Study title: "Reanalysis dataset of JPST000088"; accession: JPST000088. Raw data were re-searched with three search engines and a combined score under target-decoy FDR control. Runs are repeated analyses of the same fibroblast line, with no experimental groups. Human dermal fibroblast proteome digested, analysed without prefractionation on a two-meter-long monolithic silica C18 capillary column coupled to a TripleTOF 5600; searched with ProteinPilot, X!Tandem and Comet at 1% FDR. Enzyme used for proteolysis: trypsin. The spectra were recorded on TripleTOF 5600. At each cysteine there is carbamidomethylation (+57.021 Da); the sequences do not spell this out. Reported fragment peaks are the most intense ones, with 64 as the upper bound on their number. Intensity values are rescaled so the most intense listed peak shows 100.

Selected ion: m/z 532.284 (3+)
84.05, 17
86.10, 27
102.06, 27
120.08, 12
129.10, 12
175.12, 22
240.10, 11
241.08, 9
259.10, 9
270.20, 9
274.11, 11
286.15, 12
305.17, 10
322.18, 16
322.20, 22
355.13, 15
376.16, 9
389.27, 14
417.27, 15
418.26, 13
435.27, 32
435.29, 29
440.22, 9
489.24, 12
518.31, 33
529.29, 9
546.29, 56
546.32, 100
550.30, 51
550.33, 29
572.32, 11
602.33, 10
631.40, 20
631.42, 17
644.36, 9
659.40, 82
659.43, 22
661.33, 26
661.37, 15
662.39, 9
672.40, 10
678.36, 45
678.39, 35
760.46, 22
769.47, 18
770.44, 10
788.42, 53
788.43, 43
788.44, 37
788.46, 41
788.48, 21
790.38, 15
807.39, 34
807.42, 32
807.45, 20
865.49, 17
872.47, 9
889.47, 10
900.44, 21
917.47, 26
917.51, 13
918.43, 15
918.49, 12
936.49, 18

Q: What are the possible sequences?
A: RLFELEEQDLFR (secure)

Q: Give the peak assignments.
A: 175.12 = y1 +R, 435.27 = y3 +LF, 550.30 = y4 +D, 678.36 = y5 +Q, 807.39 = y6 +E, 417.27 = b3 +RLF, 659.40 = b5 +EL, 788.43 = b6 +E, 917.47 = b7 +E, 305.17 = y2-NH3, 661.33 = y5-NH3, 790.38 = y6-NH3, 918.43 = y7-H2O, 529.29 = b4-NH3, 900.44 = b7-NH3, 389.27 = a3, 631.40 = a5, 86.10 = immonium L/I, 120.08 = immonium F

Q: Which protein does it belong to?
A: EH domain-containing protein 2 (EHD2, Q9NZN4), residues 269 to 280.

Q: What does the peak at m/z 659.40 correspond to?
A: The peak at m/z 659.40 is assigned to b5, which represents the first 5 residues (RLFEL), charge 1+.

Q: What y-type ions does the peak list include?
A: y1, y3, y4, y5 and y6.

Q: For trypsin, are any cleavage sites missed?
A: The enzyme failed to cut after R1, giving a count of 1.